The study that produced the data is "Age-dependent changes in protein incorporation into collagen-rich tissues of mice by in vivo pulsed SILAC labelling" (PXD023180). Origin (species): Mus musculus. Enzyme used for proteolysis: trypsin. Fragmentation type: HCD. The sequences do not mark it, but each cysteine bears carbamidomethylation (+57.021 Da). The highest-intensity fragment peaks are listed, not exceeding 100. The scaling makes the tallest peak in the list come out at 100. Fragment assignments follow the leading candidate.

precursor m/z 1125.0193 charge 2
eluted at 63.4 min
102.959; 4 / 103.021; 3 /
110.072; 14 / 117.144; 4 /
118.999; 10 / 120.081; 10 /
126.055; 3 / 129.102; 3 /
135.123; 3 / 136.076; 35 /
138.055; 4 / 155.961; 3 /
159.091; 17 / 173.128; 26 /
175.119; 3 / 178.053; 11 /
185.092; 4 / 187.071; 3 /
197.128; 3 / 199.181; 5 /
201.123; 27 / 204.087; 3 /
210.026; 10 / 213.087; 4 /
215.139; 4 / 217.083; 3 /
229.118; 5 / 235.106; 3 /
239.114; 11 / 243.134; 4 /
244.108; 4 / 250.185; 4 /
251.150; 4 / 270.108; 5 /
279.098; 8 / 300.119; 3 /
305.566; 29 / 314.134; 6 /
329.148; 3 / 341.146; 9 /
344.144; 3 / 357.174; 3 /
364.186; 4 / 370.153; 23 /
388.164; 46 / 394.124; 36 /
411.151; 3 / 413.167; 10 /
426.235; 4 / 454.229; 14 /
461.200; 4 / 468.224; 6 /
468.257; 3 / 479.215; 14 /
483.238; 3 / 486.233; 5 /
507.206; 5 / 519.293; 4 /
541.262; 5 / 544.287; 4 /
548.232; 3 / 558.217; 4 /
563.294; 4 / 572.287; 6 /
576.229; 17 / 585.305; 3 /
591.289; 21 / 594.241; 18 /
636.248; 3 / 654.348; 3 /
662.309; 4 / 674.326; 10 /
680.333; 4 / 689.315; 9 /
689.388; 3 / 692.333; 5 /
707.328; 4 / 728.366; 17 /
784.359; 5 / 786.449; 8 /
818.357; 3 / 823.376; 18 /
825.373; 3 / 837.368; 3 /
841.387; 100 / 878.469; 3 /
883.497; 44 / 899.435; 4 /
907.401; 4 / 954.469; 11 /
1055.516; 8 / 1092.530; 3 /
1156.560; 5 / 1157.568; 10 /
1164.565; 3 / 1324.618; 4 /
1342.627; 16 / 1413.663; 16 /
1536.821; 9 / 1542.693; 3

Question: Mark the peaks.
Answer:
110.07 imm. H
136.08 imm. Y
173.13 a2
187.07 int. GE
197.13 int. TL-H2O
201.12 b2
215.14 int. TL
229.12 int. DI
239.11 int. HT
243.13 int. IE
251.15 int. IH
270.11 int. PGD
279.10 int. YD
341.15 int. PGDA
344.14 int. DDI
357.17 int. GDAI
364.19 b3
370.15 y3-H2O
388.16 y3
394.12 int. YDD
454.23 int. PGDAI
461.20 b4-H2O
479.22 b4
483.24 y4-H2O
507.21 int. LYDD
572.29 y5
576.23 b5-H2O
591.29 int. PGDAIH
594.24 b5
689.32 b6-H2O
707.33 b6
818.36 b7-H2O
823.38 y8-H2O
841.39 y8
907.40 b8
954.47 y9
1055.52 y10
1156.56 y11
1324.62 y13-H2O
1342.63 y13
1413.66 y14
1542.69 y15

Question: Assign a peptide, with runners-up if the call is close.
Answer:
1) SLYDDIEAGETTLPGDAIHTM 99%

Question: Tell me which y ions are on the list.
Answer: y3, y5, y8, y9, y10, y11, y13, y14 and y15.